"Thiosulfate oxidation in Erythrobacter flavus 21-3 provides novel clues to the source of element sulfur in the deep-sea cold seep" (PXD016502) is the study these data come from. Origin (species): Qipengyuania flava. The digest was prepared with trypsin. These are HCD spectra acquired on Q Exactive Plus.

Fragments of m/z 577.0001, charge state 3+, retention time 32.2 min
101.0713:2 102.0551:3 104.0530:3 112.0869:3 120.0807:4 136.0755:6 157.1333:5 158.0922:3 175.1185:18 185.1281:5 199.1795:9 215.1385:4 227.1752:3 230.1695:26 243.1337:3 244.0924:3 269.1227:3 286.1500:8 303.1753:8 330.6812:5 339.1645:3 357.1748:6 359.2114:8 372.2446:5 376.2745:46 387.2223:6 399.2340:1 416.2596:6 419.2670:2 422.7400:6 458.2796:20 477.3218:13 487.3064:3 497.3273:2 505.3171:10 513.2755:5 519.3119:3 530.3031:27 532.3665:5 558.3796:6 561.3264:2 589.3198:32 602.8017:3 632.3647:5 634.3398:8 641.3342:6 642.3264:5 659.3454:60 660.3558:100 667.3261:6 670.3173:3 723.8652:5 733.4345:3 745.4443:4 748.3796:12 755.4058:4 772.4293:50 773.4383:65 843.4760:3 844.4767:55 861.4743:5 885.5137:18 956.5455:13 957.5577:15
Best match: [TMT6plex]-EVMALALIENLQR, probability 99%
Chemical formula: C73[13C]4H134N19[15N]O22S
Precursor error: -1.3 ppm
Matched intensity: 78%
What each peak is: 660.3558 b4; 773.4383 b5; 659.3454 y5; 844.4767 b6; 772.4293 y6; 589.3198 b3; 530.3031 y4; 230.1695 tag ion; 458.2796 b2; 885.5137 y7; 175.1185 y1; 957.5577 b7; 956.5455 y8; 199.1795 LI-CO internal; 286.1500 y2-NH3; 359.2114 b1; 303.1753 y2; 416.2596 y3; 357.1748 IEN internal; 641.3342 y5-H2O; 157.1333 AL-CO internal; 513.2755 y4-NH3; 632.3647 a4; 185.1281 AL internal; 215.1385 IE-CO internal; 755.4058 y6-NH3; 745.4443 a5; 243.1337 IE internal; 102.0551 imm(E); 244.0924 EN internal; 227.1752 LI internal; 158.0922 y1-NH3; 104.0530 imm(M); 112.0869 imm(R-NH3); 339.1645 IEN-H2O internal; 101.0713 imm(Q); 561.3264 a3; 399.2340 y3-NH3